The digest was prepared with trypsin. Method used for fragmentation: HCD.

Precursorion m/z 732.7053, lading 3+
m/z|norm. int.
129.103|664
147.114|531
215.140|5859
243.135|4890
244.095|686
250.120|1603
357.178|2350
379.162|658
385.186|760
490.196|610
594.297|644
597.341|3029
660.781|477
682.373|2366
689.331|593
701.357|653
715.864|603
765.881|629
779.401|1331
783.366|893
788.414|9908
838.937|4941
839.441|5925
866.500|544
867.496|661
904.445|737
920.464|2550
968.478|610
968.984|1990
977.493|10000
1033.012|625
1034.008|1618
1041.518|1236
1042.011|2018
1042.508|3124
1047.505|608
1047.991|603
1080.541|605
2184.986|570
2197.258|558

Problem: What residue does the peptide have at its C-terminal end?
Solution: K, that is, lysine.

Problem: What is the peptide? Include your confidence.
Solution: IENYTPDLPRADVDHAIEK, very high

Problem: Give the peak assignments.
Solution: 129.103 [y_1-H2O] | 147.114 [y_1] | 215.140 [a_2] | 243.135 [b_2] | 244.095 [EN internal] | 357.178 [b_3] | 379.162 [NYT internal] | 597.341 [y_5] | 682.373 [y_12 2+] | 779.401 [y_14-H2O 2+] | 788.414 [y_14 2+] | 838.937 [y_15 2+] | 839.441 [y_15 2+ 13C] | 904.445 [b_16 2+] | 920.464 [y_16 2+] | 968.478 [y_17-H2O 2+] | 968.984 [y_17-NH3 2+] | 977.493 [y_17 2+] | 1033.012 [y_18-H2O 2+] | 1042.011 [y_18 2+] | 1042.508 [y_18 2+ 13C]

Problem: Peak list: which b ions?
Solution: b2, b3 and b16.

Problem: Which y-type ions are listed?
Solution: y1, y5, y12, y14, y15, y16, y17 and y18.